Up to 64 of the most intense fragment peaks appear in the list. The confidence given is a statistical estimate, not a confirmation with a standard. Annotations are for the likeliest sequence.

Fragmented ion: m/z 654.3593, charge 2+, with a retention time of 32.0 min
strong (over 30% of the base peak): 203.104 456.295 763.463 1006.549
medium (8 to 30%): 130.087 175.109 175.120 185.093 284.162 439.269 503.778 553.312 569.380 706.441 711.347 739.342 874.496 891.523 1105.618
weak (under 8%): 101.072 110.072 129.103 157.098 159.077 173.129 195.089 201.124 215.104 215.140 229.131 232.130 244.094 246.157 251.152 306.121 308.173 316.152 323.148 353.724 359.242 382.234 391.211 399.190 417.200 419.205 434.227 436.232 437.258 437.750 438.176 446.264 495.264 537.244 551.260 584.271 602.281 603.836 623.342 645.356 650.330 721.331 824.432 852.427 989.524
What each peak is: 175.120 [y1 +R] | 246.157 [y2 +A] | 359.242 [y3 +L] | 456.295 [y4 +P] | 569.380 [y5 +I] | 706.441 [y6 +H] | 353.724 [y6++] | 763.463 [y7 +G] | 382.234 [y7++] | 891.523 [y8 +Q] | 446.264 [y8++] | 1006.549 [y9 +D] | 503.778 [y9++] | 1105.618 [y10 +V] | 553.312 [y10++] | 603.836 [y11++ +T] | 203.104 [b2 +TT] | 417.200 [b4 +VD] | 602.281 [b6 +QG] | 739.342 [b7 +H] | 852.427 [b8 +I] | 229.131 [y2-NH3] | 439.269 [y4-NH3] | 874.496 [y8-NH3] | 437.750 [y8-NH3++] | 989.524 [y9-NH3] | 495.264 [y9-NH3++] | 185.093 [b2-H2O] | 284.162 [b3-H2O] | 399.190 [b4-H2O] | 584.271 [b6-H2O] | 721.331 [b7-H2O] | 175.109 [a2] | 711.347 [a7] | 824.432 [a8] | 645.356 [prec-H2O++] | 173.129 [int. TV-CO] | 195.089 [int. GH] | 201.124 [int. TV] | 215.104 [int. VD] | 244.094 [int. DQ] | 251.152 [int. HI] | 308.173 [int. GHI] | 316.152 [int. TVD] | 323.148 [int. QGH] | 436.232 [int. QGHI] | 438.176 [int. DQGH] | 101.072 [imm. Q] | 110.072 [imm. H]
Possible sequences:
* TTVDQGHIPLAR (confident, 99%)
Modifications: none
Mass error: +3.6 ppm
Backbone bonds with an ion: 11 of 11
From protein: Xin actin-binding repeat-containing protein 1 (XIRP1, Q702N8)
Taxon: Homo sapiens
Precursor neutral mass: 1306.704 Da

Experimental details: Origin (species): Homo sapiens. Recorded for this sample: clinical group: histologically normal; time: adult; material: heart; extract: basic reversed-phase peptide fractionation; method: basic reversed-phase fractionation, LTQ Orbitrap Velos; fraction: 14. How were the ions fragmented? By HCD.